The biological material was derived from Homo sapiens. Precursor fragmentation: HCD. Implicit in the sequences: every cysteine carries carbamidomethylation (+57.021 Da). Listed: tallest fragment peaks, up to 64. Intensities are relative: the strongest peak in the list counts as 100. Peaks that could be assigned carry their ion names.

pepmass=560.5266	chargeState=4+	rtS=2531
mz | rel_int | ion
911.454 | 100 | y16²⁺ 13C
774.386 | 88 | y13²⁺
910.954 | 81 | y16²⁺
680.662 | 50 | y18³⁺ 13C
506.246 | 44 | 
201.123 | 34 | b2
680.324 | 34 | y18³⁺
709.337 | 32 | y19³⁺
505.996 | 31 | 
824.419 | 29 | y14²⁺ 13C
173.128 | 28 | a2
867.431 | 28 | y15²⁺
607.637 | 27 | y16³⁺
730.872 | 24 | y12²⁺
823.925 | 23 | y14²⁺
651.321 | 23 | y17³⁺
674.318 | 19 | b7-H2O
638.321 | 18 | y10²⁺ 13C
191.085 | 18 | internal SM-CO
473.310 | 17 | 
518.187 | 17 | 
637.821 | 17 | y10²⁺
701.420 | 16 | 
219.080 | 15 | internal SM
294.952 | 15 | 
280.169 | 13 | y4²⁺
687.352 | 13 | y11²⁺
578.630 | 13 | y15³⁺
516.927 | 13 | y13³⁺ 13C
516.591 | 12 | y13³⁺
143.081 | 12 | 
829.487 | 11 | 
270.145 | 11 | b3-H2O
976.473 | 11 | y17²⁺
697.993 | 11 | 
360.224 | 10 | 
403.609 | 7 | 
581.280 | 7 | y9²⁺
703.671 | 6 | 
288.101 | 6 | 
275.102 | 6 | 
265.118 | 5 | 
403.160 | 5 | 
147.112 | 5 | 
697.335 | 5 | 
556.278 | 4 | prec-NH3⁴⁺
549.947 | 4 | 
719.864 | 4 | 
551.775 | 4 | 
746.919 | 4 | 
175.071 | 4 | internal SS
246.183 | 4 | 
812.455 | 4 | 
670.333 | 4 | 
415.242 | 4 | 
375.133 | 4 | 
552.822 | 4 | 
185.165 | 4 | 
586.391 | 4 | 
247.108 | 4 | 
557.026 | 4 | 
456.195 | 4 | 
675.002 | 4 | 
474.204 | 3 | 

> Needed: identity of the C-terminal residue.
Arginine (R).

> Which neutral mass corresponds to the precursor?
2238.077 Da, calculated as (m/z − 1.00728) × 4.

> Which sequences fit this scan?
{"ISSMSSVSSVLDEKDDDRIR": "99%"}

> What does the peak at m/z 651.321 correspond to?
The ion observed at m/z 651.321 is y17³⁺. It represents the last 17 residues (MSSVSSVLDEKDDDRIR), charge 3+.